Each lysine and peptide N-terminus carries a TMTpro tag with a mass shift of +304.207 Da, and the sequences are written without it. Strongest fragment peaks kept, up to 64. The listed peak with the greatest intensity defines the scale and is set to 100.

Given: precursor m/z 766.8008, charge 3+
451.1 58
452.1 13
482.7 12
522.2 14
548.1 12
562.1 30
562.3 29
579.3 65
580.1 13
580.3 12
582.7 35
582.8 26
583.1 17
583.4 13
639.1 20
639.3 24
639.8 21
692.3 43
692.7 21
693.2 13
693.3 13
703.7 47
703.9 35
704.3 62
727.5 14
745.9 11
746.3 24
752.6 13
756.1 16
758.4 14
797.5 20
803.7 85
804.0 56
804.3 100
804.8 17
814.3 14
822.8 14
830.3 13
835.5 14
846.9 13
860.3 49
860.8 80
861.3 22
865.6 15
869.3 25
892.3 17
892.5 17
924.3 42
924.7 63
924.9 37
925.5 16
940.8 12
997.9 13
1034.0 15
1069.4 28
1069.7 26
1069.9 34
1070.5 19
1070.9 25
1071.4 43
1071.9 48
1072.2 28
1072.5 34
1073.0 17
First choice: NKLAELEEALQK (confidence 99%)
Chemical formula: C84[13C]21H179N19[15N]6O30; Calculated monoisotopic mass: 2297.3776 Da; Backbone bonds with an ion: 8 of 11; Species: Homo sapiens; Precursor neutral mass: 2297.381 Da; Order taken from the database: K2-L3, A4-E5, E8-A9
Annotation: y1 = 451.1 | y1 iso1 = 452.1 | b3++ = 482.7 | y2-NH3 = 562.3 | y2 = 579.3 | b5++ = 582.8 | b6++ = 639.3 | y3 = 692.3 | b7++ = 704.3 | b9++ = 804.3 | b10++ = 860.8 | y5 = 892.5 | b11++ = 924.7 | y11++ = 940.8

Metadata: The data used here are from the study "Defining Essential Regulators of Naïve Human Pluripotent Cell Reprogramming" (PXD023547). The sample originates from Homo sapiens. Sample details: material: pluripotent stem cell chromatin; extract: anti-PCGF3+5 chromatin immunoprecipitation (RIME). Digestion: trypsin. The instrument in this experiment was Orbitrap Fusion Lumos; ions were fragmented by CID. Low-resolution MS/MS; allow 0.5 m/z on fragment masses.